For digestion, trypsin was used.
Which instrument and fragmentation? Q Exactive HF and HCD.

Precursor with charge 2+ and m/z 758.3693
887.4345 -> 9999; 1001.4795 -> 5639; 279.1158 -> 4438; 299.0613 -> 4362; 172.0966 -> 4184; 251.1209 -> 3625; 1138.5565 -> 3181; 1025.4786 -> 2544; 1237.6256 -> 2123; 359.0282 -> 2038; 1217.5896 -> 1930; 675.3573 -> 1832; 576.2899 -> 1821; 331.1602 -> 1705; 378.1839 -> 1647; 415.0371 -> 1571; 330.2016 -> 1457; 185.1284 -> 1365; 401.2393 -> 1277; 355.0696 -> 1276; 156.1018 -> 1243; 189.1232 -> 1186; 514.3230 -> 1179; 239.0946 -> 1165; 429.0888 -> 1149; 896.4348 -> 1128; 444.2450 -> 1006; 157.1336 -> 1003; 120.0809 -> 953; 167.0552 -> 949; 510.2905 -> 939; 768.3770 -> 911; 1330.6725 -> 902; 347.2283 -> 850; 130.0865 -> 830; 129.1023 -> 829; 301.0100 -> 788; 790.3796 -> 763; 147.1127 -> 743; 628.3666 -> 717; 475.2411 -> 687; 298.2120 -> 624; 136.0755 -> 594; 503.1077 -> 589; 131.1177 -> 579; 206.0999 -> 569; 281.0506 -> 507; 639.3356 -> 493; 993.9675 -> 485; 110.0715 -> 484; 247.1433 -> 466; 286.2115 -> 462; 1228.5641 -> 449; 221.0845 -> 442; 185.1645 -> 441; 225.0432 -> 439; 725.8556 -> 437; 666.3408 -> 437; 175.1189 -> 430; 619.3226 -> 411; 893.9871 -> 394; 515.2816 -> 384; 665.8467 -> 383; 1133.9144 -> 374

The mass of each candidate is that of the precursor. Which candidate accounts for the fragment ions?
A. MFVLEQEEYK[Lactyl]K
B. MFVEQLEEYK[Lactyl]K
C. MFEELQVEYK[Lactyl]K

Choice A, MFVLEQEEYK[Lactyl]K. The counts of b and y ions that match are 12 for A, 10 for B and 7 for C.

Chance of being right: 90%
Assigned peaks: 147.1127 is y1, 347.2283 is y2, 510.2905 is y3, 639.3356 is y4, 768.3770 is y5, 896.4348 is y6, 1025.4786 is y7, 1138.5565 is y8, 1237.6256 is y9, 619.3226 is y9²⁺, 279.1158 is b2, 378.1839 is b3, 129.1023 is y1-H2O, 130.0865 is y1-NH3, 330.2016 is y2-NH3, 251.1209 is a2, 120.0809 is immonium F, 136.0755 is immonium Y